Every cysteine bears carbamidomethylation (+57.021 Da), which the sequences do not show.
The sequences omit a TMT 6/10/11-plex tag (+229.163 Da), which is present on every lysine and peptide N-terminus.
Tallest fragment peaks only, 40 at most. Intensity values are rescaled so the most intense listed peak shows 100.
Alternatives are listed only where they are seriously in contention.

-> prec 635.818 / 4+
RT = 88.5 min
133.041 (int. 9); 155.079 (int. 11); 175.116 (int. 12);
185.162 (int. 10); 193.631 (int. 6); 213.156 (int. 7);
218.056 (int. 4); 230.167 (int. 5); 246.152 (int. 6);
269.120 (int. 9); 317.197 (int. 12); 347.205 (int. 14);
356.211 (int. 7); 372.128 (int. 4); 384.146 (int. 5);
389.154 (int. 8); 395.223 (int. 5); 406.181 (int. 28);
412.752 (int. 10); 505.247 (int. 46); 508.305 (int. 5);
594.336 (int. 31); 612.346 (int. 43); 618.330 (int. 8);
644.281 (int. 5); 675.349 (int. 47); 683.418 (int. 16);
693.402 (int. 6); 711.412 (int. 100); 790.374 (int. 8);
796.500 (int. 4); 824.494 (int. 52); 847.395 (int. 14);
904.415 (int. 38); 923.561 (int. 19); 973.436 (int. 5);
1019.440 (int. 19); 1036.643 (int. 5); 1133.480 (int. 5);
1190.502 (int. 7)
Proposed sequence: SPPTVLVICGPGNN[Deamidated]GGDGLVCAR [secure, 98%]
Modifications: deamidation on N14
Theoretical neutral mass: 2539.2726 Da
Explained intensity: 94%
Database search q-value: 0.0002
Organism: Mus musculus
Observed mass: 2539.243 Da
Stretches of unproven order: P2-T4, C9-G10
Matched peaks:
* 133.041 = imm(C(cam))
* 155.079 = internal GP
* 175.116 = y1
* 185.162 = internal VL-CO
* 213.156 = internal VL
* 218.056 = internal CG
* 230.167 = whole tag
* 246.152 = y2
* 269.120 = internal PGN
* 317.197 = b1
* 372.128 = internal CGPG
* 384.146 = internal PGNN[Deamidated]
* 389.154 = y3-NH3
* 395.223 = internal PPTV
* 406.181 = y3
* 505.247 = y4
* 508.305 = internal PPTVL
* 594.336 = b4-H2O
* 612.346 = b4
* 618.330 = y5
* 644.281 = y13 2+
* 675.349 = y6
* 683.418 = a5
* 693.402 = b5-H2O
* 711.412 = b5
* 790.374 = y7
* 796.500 = a6
* 824.494 = b6
* 847.395 = y8
* 904.415 = y9
* 923.561 = b7
* 1019.440 = y10
* 1036.643 = b8
* 1133.480 = y11
* 1190.502 = y12

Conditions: The origin of the sample is Mus musculus. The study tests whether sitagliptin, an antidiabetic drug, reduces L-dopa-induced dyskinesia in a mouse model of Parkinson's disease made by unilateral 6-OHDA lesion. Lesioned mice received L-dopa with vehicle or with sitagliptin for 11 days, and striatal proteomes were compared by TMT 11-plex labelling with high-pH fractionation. Conditions of this sample: run type: fraction series; material: striatum; mixed conditions: vehicle + L-dopa and sitagliptin + L-dopa; fraction: fraction 01. Digestion protease: trypsin. The spectra come from Orbitrap Exploris 240, and fragmentation was by HCD.